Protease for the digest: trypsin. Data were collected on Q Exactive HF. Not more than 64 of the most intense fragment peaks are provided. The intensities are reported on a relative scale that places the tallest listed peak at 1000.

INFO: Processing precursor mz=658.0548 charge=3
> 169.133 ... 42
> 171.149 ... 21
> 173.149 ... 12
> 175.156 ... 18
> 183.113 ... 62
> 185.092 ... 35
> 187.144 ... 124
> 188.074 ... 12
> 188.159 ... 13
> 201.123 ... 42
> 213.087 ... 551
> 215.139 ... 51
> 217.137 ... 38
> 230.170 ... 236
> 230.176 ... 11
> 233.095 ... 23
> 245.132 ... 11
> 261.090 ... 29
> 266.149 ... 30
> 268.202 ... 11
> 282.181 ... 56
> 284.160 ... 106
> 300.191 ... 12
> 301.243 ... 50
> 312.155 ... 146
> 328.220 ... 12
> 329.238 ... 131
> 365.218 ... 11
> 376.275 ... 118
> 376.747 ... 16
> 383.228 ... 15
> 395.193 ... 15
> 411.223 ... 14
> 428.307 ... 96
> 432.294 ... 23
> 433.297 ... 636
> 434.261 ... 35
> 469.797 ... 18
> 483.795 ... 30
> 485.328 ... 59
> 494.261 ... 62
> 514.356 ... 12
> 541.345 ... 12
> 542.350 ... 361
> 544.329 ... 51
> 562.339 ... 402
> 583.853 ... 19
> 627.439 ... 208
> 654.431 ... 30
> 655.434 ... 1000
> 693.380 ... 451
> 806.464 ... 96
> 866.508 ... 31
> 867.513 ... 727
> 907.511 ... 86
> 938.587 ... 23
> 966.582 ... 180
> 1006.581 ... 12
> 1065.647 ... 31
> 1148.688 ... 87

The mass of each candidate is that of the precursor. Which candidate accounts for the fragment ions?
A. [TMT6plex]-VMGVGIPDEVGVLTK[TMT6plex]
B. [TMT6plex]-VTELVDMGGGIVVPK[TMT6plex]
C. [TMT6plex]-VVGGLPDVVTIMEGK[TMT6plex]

Pick C, [TMT6plex]-VVGGLPDVVTIMEGK[TMT6plex]. The matched b and y ions number 2 for A, 2 for B and 15 for C.

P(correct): 99%
Fragment annotation:
376.275  y1
433.297  y2
562.339  y3
693.380  y4
806.464  y5
907.511  y6
1006.581  y7
329.238  b1
428.307  b2
485.328  b3
542.350  b4
655.434  b5
867.513  b7
966.582  b8
1065.647  b9
544.329  y3-H2O
1148.688  b10-H2O
301.243  a1
514.356  a4
627.439  a5
938.587  a8
183.113  int(VT-H2O)
185.092  int(PD-CO)
187.144  int(TI-CO)
201.123  int(VT)
213.087  int(PD)
215.139  int(TI)
217.137  int(IM-CO)
233.095  int(ME-CO)
245.132  int(IM)
261.090  int(ME)
282.181  int(VVT-H2O)
300.191  int(VVT)
312.155  int(PDV)
411.223  int(PDVV)
230.170  intact tag